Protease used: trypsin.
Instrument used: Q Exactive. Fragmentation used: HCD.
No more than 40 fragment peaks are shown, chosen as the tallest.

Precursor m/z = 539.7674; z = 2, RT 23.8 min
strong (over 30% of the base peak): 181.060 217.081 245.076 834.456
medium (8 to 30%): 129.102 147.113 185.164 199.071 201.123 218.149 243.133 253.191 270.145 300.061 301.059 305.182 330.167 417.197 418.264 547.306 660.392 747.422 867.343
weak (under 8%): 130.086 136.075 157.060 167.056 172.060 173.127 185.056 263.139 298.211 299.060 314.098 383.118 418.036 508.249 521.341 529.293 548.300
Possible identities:
- DESSLELSAK [99%]
Modified residues: none | Explained intensity: 67%
Annotated peaks: 129.102 = y1-H2O+, 130.086 = y1-NH3+, 147.113 = y1+, 201.123 = y2-NH3+, 217.081 = a2+, 218.149 = y2+, 243.133 = internal LE, 245.076 = b2+, 305.182 = y3+, 314.098 = b3-H2O+, 330.167 = internal SLE, 417.197 = internal ESSL, 418.264 = y4+, 529.293 = y5-H2O+, 547.306 = y5+, 660.392 = y6+, 747.422 = y7+, 834.456 = y8+